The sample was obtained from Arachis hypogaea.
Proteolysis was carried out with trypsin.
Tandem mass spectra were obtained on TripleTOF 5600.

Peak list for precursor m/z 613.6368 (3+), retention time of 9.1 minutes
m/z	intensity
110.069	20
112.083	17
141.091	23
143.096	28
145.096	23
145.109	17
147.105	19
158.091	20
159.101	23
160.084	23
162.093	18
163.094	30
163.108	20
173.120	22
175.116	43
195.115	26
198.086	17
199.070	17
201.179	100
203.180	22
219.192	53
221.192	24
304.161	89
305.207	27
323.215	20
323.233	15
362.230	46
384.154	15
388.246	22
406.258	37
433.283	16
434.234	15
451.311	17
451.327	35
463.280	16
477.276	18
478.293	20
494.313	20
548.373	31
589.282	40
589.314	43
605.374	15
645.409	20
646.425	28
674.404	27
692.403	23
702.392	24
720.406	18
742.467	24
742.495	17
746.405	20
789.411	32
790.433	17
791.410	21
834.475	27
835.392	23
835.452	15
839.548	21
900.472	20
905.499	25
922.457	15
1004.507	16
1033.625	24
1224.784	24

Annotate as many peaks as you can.
175.12 y1+ | 304.16 y2+ | 702.39 y6+ | 789.41 y7+ | 1004.51 y9+ | 406.26 b1+ | 922.46 b6+ | 158.09 y1-NH3+

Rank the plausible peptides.
[iTRAQ8plex]-TAQDDSQSIGLDER
Confidence in the match: firm, 99%

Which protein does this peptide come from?
AT3G52170-like helix-turn-helix domain-containing protein (Ahy_B05g074301, A0A444YYF5), residues 155 to 168.